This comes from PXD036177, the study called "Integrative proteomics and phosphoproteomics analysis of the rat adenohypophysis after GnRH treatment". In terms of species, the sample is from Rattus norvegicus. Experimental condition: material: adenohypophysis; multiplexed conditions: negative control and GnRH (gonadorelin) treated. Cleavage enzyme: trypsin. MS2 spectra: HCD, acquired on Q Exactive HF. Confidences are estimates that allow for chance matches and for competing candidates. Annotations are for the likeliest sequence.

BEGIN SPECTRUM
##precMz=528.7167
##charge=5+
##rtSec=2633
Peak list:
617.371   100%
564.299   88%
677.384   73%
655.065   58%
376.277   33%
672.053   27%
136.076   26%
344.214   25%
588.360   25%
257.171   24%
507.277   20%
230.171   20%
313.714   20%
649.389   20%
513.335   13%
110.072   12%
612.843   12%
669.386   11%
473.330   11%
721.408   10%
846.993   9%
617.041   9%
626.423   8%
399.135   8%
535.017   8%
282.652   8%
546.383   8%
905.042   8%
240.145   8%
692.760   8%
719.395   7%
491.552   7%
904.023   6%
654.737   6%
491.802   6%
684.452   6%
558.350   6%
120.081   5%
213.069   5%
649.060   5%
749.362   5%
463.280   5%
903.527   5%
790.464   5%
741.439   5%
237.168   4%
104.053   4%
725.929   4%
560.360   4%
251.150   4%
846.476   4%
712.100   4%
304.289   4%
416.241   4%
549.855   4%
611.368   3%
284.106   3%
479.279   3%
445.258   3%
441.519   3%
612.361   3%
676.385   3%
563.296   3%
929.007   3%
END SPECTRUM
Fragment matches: 376.277: y1, 513.335: y2, 257.171: y2^2, 626.423: y3, 313.714: y3^2, 549.855: y5^2, 535.017: y7^3, 588.360: y8^3, 617.371: y9^3, 655.065: y10^3, 692.760: y11^3, 344.214: b1, 507.277: b2, 564.299: b3, 677.384: b4, 790.464: b5, 672.053: b11^3, 479.279: a2, 649.389: a4, 251.150: int. LH, 110.072: imm. H, 120.081: imm. F, 136.076: imm. Y, 230.171: cleaved tag
First choice: [TMT6plex]-NYGLLSC[Carbamidomethyl]FK[TMT6plex]K[TMT6plex]DLHK[TMT6plex] (confidence 0.99)
Formula: C110[13C]16H203N25[15N]4O29S | Precursor mass error: +1.2 ppm | Cleavages seen: 11 of 13 | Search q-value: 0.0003 | Source protein: Somatotropin (Gh1, P01244) | Protein positions: 183-196